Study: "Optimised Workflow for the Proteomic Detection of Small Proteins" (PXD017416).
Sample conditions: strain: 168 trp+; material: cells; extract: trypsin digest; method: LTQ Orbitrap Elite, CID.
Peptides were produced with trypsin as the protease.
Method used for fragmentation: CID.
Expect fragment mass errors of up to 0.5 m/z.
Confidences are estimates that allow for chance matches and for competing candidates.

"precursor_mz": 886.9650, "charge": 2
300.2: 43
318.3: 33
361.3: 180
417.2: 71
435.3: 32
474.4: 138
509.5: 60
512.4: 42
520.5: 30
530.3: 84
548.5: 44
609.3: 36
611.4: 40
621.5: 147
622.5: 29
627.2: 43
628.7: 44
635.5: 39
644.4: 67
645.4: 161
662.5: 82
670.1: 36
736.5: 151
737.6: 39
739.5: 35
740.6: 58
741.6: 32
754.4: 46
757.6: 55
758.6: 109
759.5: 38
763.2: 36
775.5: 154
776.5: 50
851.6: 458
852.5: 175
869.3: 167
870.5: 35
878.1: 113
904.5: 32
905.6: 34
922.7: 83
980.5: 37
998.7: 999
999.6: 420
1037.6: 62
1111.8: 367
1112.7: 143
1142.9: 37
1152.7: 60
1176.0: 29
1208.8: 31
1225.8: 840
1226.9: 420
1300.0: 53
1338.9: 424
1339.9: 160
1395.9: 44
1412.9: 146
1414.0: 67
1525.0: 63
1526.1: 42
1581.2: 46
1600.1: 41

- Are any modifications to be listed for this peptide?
  Nope.

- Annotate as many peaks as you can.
  * 318.3 = b3-H2O
* 361.3 = y3
* 435.3 = b4
* 474.4 = y4
* 520.5 = a5
* 530.3 = b5-H2O
* 548.5 = b5
* 621.5 = y5
* 622.5 = y5 isotope
* 644.4 = b6-H2O
* 645.4 = b6-NH3
* 662.5 = b6
* 670.1 = y11^2
* 736.5 = y6
* 737.6 = y6 isotope
* 757.6 = b7-H2O
* 758.6 = b7-NH3
* 759.5 = b7-NH3 isotope
* 763.2 = y13^2
* 775.5 = b7
* 776.5 = b7 isotope
* 851.6 = y7
* 852.5 = y7 isotope
* 878.1 = p-H2O^2
* 905.6 = b8-NH3
* 922.7 = b8
* 980.5 = y8-H2O
* 998.7 = y8
* 999.6 = y8 isotope
* 1037.6 = b9
* 1111.8 = y9
* 1112.7 = y9 isotope
* 1152.7 = b10
* 1208.8 = y10-NH3
* 1225.8 = y10
* 1226.9 = y10 isotope
* 1338.9 = y11
* 1339.9 = y11 isotope
* 1395.9 = b12-NH3
* 1412.9 = b12
* 1414.0 = b12 isotope
* 1525.0 = y13
* 1526.1 = y13 isotope

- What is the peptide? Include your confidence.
  FTSVINLFDDFLSVR (confidence 0.99)